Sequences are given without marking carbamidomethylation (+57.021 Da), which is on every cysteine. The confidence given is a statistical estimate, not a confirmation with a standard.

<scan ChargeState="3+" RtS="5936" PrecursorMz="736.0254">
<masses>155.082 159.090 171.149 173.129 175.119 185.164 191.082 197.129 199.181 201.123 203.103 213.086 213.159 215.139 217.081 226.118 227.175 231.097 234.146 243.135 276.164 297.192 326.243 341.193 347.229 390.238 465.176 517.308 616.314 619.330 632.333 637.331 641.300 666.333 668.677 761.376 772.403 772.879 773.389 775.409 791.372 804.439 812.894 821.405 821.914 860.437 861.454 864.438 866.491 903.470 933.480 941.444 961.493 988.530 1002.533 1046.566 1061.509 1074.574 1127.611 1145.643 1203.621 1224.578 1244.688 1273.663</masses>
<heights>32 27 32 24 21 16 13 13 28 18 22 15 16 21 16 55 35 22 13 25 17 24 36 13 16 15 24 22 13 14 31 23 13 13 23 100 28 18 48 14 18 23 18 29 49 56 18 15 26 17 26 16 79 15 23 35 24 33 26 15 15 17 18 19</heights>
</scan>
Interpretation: WNTDNTLGTEITVEDQLTR
Chance of being right: 0.99
Formula: C93H148N26O36
Calculated mass: 2205.0550 Da
Neutral mass: 2205.054 Da
Stretches of unproven order: W1-T9, Q16-L17
Peak assignments: 175.119 is y1+ | 276.164 is y2+ | 517.308 is y4+ | 632.333 is y5+ | 761.376 is y6+ | 860.437 is y7+ | 961.493 is y8+ | 1074.574 is y9+ | 1203.621 is y10+ | 159.090 is immonium W

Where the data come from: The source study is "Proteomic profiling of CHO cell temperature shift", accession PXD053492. Species sampled: Cricetulus griseus. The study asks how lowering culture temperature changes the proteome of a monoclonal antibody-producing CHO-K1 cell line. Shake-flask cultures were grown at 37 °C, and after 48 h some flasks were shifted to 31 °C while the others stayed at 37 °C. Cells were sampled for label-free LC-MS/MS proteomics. Recorded for this sample: strain: CHO-K1 (monoclonal antibody producing); material: cells; medium: SFM-II; treatment: 37 °C (no shift). Digestion was done with trypsin. Run on Orbitrap Eclipse, fragmented with HCD.